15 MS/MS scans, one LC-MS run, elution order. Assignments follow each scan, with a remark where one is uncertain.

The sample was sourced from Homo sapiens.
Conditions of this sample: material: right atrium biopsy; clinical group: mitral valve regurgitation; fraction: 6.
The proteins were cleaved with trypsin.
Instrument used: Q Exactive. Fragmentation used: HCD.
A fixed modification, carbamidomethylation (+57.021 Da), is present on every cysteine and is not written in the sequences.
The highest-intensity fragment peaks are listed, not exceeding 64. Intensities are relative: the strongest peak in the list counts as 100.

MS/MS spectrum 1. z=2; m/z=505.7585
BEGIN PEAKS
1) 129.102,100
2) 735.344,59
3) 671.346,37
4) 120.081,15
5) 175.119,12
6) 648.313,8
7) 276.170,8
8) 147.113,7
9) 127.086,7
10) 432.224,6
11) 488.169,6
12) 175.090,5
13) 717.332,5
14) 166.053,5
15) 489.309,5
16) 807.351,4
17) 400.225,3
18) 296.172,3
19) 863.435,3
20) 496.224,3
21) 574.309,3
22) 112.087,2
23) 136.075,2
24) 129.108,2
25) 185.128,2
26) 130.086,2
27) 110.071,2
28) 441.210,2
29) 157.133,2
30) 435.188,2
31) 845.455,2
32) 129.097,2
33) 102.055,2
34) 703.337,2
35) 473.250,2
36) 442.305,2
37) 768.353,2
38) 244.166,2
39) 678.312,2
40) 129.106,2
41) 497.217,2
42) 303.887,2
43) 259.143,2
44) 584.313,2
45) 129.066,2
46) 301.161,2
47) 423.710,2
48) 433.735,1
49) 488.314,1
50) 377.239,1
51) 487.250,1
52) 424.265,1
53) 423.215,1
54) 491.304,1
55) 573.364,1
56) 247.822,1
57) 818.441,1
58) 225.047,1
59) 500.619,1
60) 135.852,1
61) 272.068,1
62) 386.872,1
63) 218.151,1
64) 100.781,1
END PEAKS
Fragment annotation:
- 166.05: y1
- 435.19: y4
- 648.31: y6
- 735.34: y7
- 863.44: y8
- 432.22: y8^2+
- 276.17: b2
- 845.46: b8
- 102.06: y1-CH4SO
- 584.31: y6-CH4SO
- 671.35: y7-CH4SO
- 717.33: y7-H2O
- 400.23: y8-CH4SO^2+
- 423.22: y8-H2O^2+
- 423.71: y8-NH3^2+
- 259.14: b2-NH3
- 301.16: internal-SGR
- 112.09: imm(R-NH3)
- 120.08: imm(F)
Sequence: FKSGRPTAM[Oxidation]
Estimated probability: 70%
Alternative assignments: something else (confidence 30%)

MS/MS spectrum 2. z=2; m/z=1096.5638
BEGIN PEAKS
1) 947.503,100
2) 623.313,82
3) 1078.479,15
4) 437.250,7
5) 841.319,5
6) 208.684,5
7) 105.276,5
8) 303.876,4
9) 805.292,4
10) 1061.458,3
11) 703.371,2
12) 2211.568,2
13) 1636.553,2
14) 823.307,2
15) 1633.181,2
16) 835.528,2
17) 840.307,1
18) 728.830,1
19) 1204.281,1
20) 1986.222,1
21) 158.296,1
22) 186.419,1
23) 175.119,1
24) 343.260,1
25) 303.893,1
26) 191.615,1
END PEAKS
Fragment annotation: none
Sequence: no confident match

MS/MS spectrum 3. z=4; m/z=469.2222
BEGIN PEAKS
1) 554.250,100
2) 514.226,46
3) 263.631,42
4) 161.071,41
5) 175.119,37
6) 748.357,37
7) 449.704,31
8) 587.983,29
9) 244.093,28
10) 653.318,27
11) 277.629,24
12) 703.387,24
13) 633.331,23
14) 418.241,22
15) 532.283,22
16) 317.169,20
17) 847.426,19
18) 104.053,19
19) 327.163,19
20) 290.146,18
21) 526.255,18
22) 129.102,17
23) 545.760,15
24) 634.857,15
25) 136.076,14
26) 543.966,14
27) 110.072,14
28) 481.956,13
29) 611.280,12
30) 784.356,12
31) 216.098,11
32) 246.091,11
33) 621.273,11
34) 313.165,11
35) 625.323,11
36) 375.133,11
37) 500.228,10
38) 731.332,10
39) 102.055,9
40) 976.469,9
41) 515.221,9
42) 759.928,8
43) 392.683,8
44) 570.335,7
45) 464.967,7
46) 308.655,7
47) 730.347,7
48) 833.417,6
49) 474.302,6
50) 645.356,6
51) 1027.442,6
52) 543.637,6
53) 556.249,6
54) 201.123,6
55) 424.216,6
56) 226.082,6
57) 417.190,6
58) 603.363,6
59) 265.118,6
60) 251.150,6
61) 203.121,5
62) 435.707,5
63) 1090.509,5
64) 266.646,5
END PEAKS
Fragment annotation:
- 175.12: y1
- 290.15: y2
- 418.24: y3
- 532.28: y4
- 266.65: y4^2+
- 633.33: y5
- 317.17: y5^2+
- 748.36: y6
- 847.43: y7
- 424.22: y7^2+
- 976.47: y8
- 1090.51: y9
- 545.76: y9^2+
- 611.28: y10^2+
- 417.19: b3
- 554.25: b4
- 277.63: b4^2+
- 653.32: b5
- 327.16: b5^2+
- 784.36: b6
- 392.68: b6^2+
- 449.70: b7^2+
- 1027.44: b8
- 514.23: b8^2+
- 621.27: b10^2+
- 308.66: y5-NH3^2+
- 730.35: y6-H2O
- 731.33: y6-NH3
- 526.26: a4
- 625.32: a5
- 464.97: precursor-NH3^4+
- 216.10: internal-TN
- 226.08: internal-NE-H2O
- 244.09: internal-NE
- 246.09: internal-MN
- 375.13: internal-MNE
- 102.06: imm(E)
- 104.05: imm(M)
- 110.07: imm(H)
Sequence: MREHVMNEVDTNKDR
Estimated probability: 99%

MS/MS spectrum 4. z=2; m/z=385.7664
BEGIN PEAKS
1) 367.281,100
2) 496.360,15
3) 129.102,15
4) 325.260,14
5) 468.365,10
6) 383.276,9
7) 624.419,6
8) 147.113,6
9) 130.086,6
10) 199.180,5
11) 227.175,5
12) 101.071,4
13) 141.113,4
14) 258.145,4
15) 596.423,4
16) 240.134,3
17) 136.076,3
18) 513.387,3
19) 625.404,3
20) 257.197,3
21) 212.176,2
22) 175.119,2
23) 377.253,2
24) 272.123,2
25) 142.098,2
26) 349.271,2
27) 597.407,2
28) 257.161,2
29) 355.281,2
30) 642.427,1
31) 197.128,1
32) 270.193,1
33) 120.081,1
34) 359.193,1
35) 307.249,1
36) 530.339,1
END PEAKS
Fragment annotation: none
Sequence: no confident match

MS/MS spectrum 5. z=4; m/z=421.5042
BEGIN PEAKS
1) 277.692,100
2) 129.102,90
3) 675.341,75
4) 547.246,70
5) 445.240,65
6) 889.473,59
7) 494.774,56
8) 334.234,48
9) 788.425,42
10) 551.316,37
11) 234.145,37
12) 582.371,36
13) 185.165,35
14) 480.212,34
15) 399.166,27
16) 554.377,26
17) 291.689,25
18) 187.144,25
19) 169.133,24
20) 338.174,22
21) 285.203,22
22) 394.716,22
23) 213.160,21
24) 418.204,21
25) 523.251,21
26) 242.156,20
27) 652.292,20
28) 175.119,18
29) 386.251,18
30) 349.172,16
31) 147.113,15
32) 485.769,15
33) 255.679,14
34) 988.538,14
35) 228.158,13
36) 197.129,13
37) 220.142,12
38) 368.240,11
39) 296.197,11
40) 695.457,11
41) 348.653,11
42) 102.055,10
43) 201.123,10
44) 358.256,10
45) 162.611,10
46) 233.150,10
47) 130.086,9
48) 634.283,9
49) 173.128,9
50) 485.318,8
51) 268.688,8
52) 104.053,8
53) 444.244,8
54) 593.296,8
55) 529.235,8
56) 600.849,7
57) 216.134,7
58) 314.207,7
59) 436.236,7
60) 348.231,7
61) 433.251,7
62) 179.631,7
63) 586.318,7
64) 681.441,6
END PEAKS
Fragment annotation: none
Sequence: none found

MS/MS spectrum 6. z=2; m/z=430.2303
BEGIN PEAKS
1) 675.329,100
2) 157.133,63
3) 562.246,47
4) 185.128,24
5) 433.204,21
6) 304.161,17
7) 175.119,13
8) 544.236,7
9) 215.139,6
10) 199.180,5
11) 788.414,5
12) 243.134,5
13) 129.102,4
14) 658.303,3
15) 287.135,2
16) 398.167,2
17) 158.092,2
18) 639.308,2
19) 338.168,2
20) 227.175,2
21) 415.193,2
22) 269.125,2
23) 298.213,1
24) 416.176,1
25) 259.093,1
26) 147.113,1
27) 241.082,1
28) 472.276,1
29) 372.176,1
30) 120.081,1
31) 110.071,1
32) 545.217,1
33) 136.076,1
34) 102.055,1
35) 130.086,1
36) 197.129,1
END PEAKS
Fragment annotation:
- 175.12: y1
- 304.16: y2
- 433.20: y3
- 562.25: y4
- 675.33: y5
- 338.17: y5^2+
- 788.41: y6
- 185.13: b2
- 298.21: b3
- 158.09: y1-NH3
- 287.14: y2-NH3
- 415.19: y3-H2O
- 416.18: y3-NH3
- 544.24: y4-H2O
- 545.22: y4-NH3
- 658.30: y5-NH3
- 157.13: a2
- 199.18: internal-LL-CO
- 215.14: internal-LE-CO
- 227.18: internal-LL
- 241.08: internal-EE-H2O
- 243.13: internal-LE
- 259.09: internal-EE
- 372.18: internal-LEE
- 102.06: imm(E)
Sequence: ALLEEER
Estimated probability: 98%

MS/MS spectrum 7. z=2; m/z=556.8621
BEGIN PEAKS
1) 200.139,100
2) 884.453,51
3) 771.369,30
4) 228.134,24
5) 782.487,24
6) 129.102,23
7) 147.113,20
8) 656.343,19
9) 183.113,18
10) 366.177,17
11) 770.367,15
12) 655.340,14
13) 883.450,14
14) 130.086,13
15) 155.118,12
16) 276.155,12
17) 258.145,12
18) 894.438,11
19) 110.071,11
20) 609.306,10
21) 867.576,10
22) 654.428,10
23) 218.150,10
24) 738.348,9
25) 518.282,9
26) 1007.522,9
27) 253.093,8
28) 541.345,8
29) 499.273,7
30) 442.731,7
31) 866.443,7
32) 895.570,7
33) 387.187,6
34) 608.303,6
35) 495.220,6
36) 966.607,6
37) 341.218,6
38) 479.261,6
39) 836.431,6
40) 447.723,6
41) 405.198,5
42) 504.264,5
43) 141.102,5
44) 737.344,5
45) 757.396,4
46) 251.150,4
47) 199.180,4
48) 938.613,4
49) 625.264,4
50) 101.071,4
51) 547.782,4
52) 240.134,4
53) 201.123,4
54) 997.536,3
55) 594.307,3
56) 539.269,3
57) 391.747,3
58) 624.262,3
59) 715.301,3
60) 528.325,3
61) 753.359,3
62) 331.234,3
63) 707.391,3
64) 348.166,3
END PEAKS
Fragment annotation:
- 147.11: y1
- 218.15: y2
- 331.23: y3
- 200.14: b2
- 782.49: b7
- 391.75: b7^2+
- 895.57: b8
- 966.61: b9
- 129.10: y1-H2O
- 130.09: y1-NH3
- 201.12: y2-NH3
- 541.35: y5-NH3
- 183.11: b2-NH3
- 867.58: a8
- 938.61: a9
Sequence: KAILEARLAK
Estimated probability: 90%

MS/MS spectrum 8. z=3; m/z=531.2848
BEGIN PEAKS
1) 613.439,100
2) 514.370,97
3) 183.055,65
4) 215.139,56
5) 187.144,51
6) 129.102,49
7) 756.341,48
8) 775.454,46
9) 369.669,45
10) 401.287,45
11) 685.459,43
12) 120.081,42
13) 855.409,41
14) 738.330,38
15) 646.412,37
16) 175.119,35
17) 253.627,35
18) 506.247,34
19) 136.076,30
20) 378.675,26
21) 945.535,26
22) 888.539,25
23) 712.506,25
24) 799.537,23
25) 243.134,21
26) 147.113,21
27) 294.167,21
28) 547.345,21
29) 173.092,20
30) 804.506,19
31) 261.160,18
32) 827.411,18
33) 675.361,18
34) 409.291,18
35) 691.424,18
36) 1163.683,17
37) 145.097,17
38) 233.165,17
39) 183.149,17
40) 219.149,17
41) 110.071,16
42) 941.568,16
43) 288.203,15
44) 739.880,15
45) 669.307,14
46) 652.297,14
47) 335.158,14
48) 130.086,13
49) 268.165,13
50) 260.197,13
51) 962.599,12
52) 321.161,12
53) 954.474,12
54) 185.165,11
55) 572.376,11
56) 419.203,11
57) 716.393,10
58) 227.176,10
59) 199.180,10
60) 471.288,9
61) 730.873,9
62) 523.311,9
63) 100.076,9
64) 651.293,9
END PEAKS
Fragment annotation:
- 175.12: y1
- 691.42: y5
- 804.51: y6
- 941.57: y7
- 471.29: y7^2+
- 675.36: y10^2+
- 739.88: y11^2+
- 243.13: b2
- 730.87: y11-H2O^2+
- 215.14: a2
- 110.07: imm(H)
- 120.08: imm(F)
- 136.08: imm(Y)
Sequence: LENMYHLFQLKR
Estimated probability: 99%
Probably mixed in: ATLEVSSIIK, 2+, precursor 530.82. Ions: y1 147.11, b2 173.09, y2 260.20, y5 547.35, y6 646.41, y7 775.45, y8 888.54

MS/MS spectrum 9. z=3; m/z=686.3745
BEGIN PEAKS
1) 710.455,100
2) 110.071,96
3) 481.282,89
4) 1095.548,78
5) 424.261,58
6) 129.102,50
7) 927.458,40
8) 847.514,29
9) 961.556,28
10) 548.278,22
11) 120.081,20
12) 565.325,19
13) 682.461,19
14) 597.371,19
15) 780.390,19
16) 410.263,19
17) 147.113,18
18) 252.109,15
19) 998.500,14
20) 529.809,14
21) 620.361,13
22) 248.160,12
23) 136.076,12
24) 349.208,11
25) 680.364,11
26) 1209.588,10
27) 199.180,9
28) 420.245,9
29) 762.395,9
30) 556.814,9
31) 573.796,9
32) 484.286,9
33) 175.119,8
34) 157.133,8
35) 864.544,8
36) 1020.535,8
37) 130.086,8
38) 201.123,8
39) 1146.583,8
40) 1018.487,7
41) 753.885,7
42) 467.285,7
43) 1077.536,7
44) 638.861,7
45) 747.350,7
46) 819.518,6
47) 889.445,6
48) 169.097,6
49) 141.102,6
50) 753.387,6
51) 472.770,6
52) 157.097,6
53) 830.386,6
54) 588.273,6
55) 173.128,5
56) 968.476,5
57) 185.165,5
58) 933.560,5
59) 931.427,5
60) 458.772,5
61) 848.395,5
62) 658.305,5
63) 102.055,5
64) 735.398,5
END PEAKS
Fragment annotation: none
Sequence: no reliable match

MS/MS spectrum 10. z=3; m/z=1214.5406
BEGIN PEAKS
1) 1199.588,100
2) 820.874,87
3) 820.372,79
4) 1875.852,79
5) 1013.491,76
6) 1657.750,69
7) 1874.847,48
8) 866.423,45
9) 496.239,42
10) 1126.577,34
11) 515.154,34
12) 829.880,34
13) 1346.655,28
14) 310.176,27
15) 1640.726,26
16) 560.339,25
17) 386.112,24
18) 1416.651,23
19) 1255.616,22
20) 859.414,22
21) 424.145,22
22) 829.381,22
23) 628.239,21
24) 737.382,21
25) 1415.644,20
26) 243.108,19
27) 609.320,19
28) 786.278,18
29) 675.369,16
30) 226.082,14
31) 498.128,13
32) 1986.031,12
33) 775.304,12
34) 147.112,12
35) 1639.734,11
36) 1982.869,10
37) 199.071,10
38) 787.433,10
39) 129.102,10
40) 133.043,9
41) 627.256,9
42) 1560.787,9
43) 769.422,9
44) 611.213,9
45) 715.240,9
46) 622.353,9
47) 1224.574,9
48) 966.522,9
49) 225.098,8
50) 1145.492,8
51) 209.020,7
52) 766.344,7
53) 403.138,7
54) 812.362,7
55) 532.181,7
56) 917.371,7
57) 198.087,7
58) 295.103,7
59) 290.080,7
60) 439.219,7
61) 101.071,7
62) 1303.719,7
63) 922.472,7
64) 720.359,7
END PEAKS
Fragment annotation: none
Sequence: none found

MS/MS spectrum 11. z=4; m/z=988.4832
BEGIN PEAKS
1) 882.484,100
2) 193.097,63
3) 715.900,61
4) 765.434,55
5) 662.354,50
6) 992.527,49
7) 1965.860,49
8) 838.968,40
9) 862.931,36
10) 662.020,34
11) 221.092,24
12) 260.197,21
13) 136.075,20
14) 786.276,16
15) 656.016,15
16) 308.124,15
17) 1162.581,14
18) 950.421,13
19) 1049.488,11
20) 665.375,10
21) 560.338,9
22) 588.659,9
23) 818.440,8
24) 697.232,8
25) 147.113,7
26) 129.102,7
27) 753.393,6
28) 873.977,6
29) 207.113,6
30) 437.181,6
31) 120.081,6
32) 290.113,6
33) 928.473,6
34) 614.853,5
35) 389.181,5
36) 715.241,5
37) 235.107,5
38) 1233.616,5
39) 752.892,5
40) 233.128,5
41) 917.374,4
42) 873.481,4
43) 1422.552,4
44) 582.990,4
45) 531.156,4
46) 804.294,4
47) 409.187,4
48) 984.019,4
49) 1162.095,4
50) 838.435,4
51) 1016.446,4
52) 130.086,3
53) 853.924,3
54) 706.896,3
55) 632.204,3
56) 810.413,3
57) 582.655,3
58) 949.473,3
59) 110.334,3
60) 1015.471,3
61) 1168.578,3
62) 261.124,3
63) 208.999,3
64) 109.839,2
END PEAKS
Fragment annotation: none
Sequence: not identified

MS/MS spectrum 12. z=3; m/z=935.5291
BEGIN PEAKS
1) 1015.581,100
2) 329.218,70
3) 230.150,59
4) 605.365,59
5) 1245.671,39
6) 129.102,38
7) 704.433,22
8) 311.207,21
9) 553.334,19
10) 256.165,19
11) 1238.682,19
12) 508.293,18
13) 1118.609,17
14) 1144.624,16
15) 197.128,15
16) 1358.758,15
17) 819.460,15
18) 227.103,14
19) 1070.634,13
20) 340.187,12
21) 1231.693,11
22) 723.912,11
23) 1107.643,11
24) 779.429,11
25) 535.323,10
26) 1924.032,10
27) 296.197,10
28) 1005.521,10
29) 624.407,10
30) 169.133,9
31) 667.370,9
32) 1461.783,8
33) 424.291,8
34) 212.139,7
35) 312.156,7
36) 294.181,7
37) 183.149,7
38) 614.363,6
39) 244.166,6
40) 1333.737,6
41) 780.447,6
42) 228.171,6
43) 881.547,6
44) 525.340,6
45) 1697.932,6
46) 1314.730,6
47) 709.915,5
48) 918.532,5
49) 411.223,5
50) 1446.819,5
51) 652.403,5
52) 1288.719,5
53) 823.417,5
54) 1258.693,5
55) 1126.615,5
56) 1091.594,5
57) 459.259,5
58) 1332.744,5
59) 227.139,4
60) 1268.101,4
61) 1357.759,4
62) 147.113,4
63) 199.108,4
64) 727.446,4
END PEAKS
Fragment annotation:
- 147.11: y1
- 605.37: y5
- 704.43: y6
- 819.46: y7
- 918.53: y8
- 1015.58: y9
- 508.29: y9^2+
- 1144.62: y10
- 1245.67: y11
- 1358.76: y12
- 1697.93: y15
- 1924.03: y17
- 1238.68: y22^2+
- 230.15: b2
- 329.22: b3
- 525.34: b5
- 624.41: b6
- 881.55: b8
- 1107.64: b10
- 1333.74: b12
- 667.37: b12^2+
- 1446.82: b13
- 723.91: b13^2+
- 780.45: b14^2+
- 129.10: y1-H2O
- 294.18: y5-H2O^2+
- 1126.62: y10-H2O
- 212.14: b2-H2O
- 311.21: b3-H2O
- 1091.59: b20-H2O^2+
- 169.13: internal-VP-CO
- 197.13: internal-VP
- 199.11: internal-PT
- 227.10: internal-EP
- 228.17: internal-KV
- 296.20: internal-VPV
- 312.16: internal-PVD
- 340.19: internal-PEI
- 411.22: internal-PVDV
- 424.29: internal-KVPV
- 459.26: internal-PTFL
- 553.33: internal-PVVKE
Sequence: TKVPVVKEPEPEIITEPVDVPTFLK
Estimated probability: 99%

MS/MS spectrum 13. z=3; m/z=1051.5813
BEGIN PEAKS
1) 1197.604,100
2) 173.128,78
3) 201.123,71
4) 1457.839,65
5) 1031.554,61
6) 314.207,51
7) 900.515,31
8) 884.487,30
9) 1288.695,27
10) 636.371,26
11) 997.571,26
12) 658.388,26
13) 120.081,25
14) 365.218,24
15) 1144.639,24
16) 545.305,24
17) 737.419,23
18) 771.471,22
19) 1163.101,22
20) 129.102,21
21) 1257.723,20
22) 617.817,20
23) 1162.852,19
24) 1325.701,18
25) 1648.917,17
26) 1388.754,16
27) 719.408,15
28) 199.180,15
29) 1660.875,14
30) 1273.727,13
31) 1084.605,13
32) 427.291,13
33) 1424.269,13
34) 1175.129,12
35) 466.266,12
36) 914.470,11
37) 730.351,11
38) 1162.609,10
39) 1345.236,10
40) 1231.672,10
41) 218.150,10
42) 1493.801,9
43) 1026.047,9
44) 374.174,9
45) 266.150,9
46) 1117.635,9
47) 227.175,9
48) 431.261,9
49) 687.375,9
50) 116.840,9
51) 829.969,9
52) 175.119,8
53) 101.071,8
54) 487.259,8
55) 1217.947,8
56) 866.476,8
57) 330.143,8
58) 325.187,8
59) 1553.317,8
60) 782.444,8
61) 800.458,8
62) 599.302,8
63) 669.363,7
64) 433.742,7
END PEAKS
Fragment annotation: none
Sequence: no confident match

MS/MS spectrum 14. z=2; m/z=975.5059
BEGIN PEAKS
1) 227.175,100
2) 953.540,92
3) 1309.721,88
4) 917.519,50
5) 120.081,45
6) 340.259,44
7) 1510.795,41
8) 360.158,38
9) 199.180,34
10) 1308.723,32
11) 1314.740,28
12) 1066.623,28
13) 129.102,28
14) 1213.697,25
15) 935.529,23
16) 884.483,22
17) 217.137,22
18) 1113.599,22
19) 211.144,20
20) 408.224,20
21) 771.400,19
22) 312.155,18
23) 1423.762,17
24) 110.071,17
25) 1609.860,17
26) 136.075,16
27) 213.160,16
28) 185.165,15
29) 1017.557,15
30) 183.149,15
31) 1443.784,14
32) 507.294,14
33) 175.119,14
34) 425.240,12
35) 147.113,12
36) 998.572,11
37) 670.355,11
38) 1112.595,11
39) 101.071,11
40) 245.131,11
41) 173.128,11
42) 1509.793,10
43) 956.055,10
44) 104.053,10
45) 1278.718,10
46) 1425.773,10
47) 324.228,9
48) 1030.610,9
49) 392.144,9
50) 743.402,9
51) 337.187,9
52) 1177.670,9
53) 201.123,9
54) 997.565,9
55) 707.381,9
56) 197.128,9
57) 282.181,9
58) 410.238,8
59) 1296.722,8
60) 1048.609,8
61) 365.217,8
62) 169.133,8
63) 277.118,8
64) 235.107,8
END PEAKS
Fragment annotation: none
Sequence: not identified

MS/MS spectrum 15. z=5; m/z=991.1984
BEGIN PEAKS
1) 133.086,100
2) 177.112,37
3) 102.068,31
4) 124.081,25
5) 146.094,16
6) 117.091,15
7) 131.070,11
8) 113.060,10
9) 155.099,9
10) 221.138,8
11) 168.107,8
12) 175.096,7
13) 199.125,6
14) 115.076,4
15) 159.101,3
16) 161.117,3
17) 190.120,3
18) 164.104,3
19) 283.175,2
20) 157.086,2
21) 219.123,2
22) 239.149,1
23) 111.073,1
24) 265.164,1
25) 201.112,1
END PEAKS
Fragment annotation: none
Sequence: no peptide assigned